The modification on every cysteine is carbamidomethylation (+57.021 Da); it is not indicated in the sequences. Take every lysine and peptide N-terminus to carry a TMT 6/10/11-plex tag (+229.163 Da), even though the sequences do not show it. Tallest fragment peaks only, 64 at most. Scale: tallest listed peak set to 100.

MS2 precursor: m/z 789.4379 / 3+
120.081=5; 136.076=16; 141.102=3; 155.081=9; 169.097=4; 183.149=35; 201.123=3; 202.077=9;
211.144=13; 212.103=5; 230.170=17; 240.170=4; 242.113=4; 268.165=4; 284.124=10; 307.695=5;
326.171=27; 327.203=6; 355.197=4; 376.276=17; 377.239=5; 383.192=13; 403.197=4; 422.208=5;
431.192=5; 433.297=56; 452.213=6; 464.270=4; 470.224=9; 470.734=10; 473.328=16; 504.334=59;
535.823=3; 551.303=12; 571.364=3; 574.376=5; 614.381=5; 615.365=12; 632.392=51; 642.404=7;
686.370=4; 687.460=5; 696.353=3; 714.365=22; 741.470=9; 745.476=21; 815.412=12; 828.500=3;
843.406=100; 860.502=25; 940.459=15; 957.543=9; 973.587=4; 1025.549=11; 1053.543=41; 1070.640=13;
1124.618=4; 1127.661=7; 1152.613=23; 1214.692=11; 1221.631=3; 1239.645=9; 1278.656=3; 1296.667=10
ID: not identified
Observed mass: 2365.292 Da

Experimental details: Source species: Chryseobacterium sp. P567. Experimental condition: strain: WX1; material: cells; time: 24 h; medium: doxycycline degradation medium. Proteins were cut into peptides with trypsin. Which instrument and fragmentation? Orbitrap Exploris 480 and HCD.